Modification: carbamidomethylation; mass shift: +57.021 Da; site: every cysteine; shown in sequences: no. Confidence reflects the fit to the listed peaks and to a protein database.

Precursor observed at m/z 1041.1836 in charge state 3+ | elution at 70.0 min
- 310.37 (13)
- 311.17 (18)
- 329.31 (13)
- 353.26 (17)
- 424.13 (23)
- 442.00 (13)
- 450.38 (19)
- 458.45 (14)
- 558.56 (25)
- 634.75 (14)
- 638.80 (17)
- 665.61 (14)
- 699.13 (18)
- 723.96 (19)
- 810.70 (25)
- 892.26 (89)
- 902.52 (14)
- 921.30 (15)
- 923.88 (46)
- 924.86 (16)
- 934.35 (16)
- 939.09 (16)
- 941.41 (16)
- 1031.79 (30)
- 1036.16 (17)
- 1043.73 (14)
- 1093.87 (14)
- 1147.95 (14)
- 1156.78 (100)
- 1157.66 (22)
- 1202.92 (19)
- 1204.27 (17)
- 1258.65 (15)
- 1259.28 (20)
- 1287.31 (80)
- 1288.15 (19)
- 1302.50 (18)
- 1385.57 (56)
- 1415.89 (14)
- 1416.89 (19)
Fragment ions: 892.26 y16++; 941.41 y17++ +V; 1043.73 y19++ +GF; 1156.78 y21++ +PE; 1258.65 y23++ +GF; 1287.31 y24++ +G; 1385.57 y26++ +PV; 923.88 y26+++; 353.26 b3 +[Gln->pyro-Glu]-QKI; 450.38 b4 +P; 810.70 b8; 1093.87 b11 +PEG
What it could be:
- [Gln->pyro-Glu]-QKIPVGGFPEGFVPPTRQEAQDNAAEEAR	90%
Precursor mass error: +0.8 ppm | Order not fixed by the main ion series: Q1-I3, G7-F8, P9-E10, P14-R29

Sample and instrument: Sample: Methylorubrum extorquens PA1. Experimental condition: strain: PA1; material: bacterial cells. The peptides result from digestion with trypsin. Recorded with HCD fragmentation (instrument: Orbitrap Fusion). Fragment tolerance: 0.5 m/z.